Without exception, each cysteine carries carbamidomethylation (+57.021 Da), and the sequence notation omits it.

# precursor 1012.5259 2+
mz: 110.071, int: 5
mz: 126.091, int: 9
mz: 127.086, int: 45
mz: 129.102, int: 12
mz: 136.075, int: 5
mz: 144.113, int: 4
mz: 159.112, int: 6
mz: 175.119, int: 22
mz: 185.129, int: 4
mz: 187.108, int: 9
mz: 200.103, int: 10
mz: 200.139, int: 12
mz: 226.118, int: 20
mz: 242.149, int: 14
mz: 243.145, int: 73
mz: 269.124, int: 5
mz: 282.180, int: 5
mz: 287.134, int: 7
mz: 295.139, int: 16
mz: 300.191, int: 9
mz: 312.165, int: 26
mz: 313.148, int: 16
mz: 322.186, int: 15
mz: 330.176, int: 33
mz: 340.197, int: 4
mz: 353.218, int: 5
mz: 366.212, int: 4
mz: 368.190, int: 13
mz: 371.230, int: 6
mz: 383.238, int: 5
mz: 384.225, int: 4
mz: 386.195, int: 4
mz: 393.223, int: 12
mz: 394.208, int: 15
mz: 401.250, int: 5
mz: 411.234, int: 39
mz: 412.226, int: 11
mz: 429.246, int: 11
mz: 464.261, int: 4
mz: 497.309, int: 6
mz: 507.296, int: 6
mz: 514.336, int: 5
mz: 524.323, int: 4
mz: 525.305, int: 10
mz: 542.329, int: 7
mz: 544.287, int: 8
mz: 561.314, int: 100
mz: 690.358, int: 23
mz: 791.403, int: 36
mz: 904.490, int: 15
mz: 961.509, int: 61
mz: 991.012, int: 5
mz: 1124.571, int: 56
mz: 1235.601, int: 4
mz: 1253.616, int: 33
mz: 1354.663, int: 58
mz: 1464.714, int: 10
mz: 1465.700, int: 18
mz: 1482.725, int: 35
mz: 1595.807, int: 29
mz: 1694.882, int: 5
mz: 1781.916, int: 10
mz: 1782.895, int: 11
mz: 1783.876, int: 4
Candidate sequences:
1. AK(+43.01)SVLQTEYGLTEPAAFR - 90%
Chemical formula: C90H142N24O29
Precursor error: -0.1 ppm
Explained intensity: 79%
Cleavages seen: 16 of 17
Residues whose order the peaks leave open: A1-K2
Ions assigned: 136.075 = imm(Y); 159.112 = internal SV-CO; 175.119 = y1; 187.108 = internal SV; 226.118 = b2-NH3; 242.149 = internal LQ; 243.145 = b2; 282.180 = internal SVL-H2O; 300.191 = internal SVL; 312.165 = b3-H2O; 313.148 = b3-NH3; 322.186 = y2; 330.176 = b3; 393.223 = y3; 401.250 = a4; 411.234 = b4-H2O; 429.246 = b4; 464.261 = y4; 514.336 = a5; 524.323 = b5-H2O; 525.305 = b5-NH3; 542.329 = b5; 544.287 = y5-NH3; 561.314 = y5; 690.358 = y6; 791.403 = y7; 904.490 = y8; 961.509 = y9; 1124.571 = y10; 1235.601 = y11-H2O; 1253.616 = y11; 1354.663 = y12; 1464.714 = y13-H2O; 1465.700 = y13-NH3; 1482.725 = y13; 1595.807 = y14; 1694.882 = y15; 1781.916 = y16

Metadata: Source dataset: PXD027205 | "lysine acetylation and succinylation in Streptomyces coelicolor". Species of origin: Streptomyces coelicolor. Experimental condition: strain: M145; material: mycelium cells; medium: TSB with 50 mM glucose; time: log phase, 2 days. The digesting enzyme was trypsin. Acquisition details: instrument Q Exactive HF-X, fragmentation HCD.